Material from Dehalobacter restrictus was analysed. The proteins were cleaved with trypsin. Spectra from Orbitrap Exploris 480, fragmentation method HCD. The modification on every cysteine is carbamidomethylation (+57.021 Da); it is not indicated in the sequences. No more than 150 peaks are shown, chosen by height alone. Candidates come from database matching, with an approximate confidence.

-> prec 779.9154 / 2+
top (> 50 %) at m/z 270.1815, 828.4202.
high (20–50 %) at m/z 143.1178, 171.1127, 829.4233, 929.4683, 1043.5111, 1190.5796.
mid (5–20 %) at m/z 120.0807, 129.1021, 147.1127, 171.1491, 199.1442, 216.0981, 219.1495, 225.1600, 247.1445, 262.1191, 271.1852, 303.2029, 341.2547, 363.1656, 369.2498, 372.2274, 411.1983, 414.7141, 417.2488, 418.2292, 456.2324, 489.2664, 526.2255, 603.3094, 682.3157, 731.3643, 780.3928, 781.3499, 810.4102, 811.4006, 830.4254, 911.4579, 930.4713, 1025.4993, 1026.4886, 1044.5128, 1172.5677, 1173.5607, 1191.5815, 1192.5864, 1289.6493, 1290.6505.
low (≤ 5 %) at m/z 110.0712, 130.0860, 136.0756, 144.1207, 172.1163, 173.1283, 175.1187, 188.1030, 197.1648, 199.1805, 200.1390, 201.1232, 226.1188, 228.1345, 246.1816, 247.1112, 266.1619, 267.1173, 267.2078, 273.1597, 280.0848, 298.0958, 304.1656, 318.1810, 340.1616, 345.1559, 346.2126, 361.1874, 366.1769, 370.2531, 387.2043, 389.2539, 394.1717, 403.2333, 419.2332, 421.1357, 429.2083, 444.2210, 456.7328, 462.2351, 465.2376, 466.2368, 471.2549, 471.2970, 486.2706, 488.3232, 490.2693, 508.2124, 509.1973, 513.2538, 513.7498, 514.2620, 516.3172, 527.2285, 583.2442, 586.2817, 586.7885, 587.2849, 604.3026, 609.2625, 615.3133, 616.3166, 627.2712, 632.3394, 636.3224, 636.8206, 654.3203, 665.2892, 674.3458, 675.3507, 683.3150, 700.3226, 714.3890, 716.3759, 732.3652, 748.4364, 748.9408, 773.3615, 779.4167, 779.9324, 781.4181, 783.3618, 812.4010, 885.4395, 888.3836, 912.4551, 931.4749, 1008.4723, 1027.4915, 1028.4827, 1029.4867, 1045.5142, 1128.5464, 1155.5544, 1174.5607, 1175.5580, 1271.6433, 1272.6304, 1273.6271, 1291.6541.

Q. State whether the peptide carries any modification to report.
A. Yes. Modification(s): deamidation on N13.

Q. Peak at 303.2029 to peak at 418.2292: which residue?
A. Observed 115.0263, residue mass 115.0269, matched to asparagine (N) with deamidation.

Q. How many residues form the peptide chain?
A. 16 amino acid residues.

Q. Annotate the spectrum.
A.
120.0807 → F immonium
129.1021 → y1-H2O
130.0860 → y1-NH3
143.1178 → a2
144.1207 → a2 13C
147.1127 → y1
171.1127 → b2
171.1491 → int(VV-CO)
172.1163 → b2 13C
188.1030 → int(NT-CO)
199.1442 → int(VV)
216.0981 → int(NT)
219.1495 → int(VF-CO)
226.1188 → int(PGA)
246.1816 → y2
247.1445 → int(VF)
262.1191 → int(FN)
270.1815 → b3
271.1852 → b3 13C
303.2029 → y3
340.1616 → int(PGAN)
341.2547 → a4
345.1559 → int(FNT-H2O)
346.2126 → int(VVF)
361.1874 → int(VFN)
363.1656 → int(FNT)
369.2498 → b4
370.2531 → b4 13C
411.1983 → int(PGANA)
414.7141 → y9 2+
418.2292 → y4
419.2332 → y4 13C
456.2324 → y10-H2O 2+
456.7328 → y10-H2O 2+ 13C
462.2351 → int(VFNT)
465.2376 → y10 2+
488.3232 → a5
489.2664 → y5
490.2693 → y5 13C
513.2538 → y11-H2O 2+
516.3172 → b5
526.2255 → int(PGANAN(deam))
527.2285 → int(PGANAN(deam)) 13C
586.2817 → y6-NH3
586.7885 → y12-H2O 2+
587.2849 → y12-H2O 2+ 13C
603.3094 → y6
636.3224 → y13-H2O 2+
636.8206 → y13-NH3 2+
674.3458 → y7
675.3507 → y7 13C
731.3643 → y8
732.3652 → y8 13C
811.4006 → y9-NH3
812.4010 → y9-NH3 13C
828.4202 → y9
829.4233 → y9 13C
830.4254 → y9 13C2
911.4579 → y10-H2O
912.4551 → y10-H2O 13C
929.4683 → y10
930.4713 → y10 13C
931.4749 → y10 13C2
1025.4993 → y11-H2O
1026.4886 → y11-NH3
1027.4915 → y11-NH3 13C
1043.5111 → y11
1044.5128 → y11 13C
1045.5142 → y11 13C2
1172.5677 → y12-H2O
1173.5607 → y12-NH3
1174.5607 → y12-NH3 13C
1175.5580 → y12-NH3 13C2
1190.5796 → y12
1191.5815 → y12 13C
1192.5864 → y12 13C2
1271.6433 → y13-H2O
1272.6304 → y13-NH3
1273.6271 → y13-NH3 13C
1289.6493 → y13
1290.6505 → y13 13C
1291.6541 → y13 13C2

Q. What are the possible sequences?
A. GIVVFNTPGANAN(deam)GVK
Posterior probability: 98%

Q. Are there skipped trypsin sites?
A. No.

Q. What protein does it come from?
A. D-3-phosphoglycerate dehydrogenase (GQ588_01340, A0A857DFJ4), residues 72 to 87.